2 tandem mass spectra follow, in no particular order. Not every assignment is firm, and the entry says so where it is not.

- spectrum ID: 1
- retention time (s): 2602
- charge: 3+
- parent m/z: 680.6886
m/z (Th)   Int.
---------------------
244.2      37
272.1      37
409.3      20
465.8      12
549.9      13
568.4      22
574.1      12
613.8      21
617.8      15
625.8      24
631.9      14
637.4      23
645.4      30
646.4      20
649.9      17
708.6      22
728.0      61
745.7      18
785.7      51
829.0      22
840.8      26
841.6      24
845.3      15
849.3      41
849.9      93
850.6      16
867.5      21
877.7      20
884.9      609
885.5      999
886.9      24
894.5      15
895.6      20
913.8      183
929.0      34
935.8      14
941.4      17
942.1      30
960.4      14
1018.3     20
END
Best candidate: [+57.0215]-TIAQDYGVLKADEGISFR (leaning, 80%)
Matched peaks:
  884.9 y16(2+)
  728.0 y13(2+)
  849.3 y15(2+)
  272.1 b2
  244.2 a2
  637.4 y12-H2O(2+)
  1018.3 b9
  409.3 y3

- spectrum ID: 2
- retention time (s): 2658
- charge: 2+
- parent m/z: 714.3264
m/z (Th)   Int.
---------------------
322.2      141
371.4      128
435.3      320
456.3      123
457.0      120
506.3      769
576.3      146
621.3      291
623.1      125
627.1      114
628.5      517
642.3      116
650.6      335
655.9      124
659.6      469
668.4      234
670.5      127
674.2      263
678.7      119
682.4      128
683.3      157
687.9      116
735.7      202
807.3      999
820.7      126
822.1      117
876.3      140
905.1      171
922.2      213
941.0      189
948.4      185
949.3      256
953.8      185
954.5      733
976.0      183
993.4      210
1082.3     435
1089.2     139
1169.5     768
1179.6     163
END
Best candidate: [+57.0215]-NSSQFDWALM[+15.9949]R (leaning, 75%)
Matched peaks:
  807.3 y6
  506.3 y4
  1169.5 y9
  954.5 y7
  628.5 y10(2+)
  1082.3 y8
  435.3 y3
  621.3 b5
  993.4 b8
  322.2 y2
  456.3 b4-H2O

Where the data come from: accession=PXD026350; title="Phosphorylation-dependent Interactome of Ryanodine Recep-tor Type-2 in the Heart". Sampled organism(s): Mus musculus. The study maps proteins that bind the cardiac ryanodine receptor RyR2 in mouse ventricles and asks how phosphorylation at serine 2814 changes these interactions. Wild-type ventricular lysates were pulled down with anti-RyR2 antibody, IgG isotype control or beads only. Parallel anti-RyR2 pull-downs were done from wild-type, S2814A (non-phosphorylatable) and S2814D (phosphomimetic) knock-in mice. Experimental condition: material: heart ventricle lysate. Protein digestion was performed with trypsin. Acquisition details: instrument LTQ Orbitrap Discovery, fragmentation CID. MS2 resolution: low (0.5 m/z tolerance).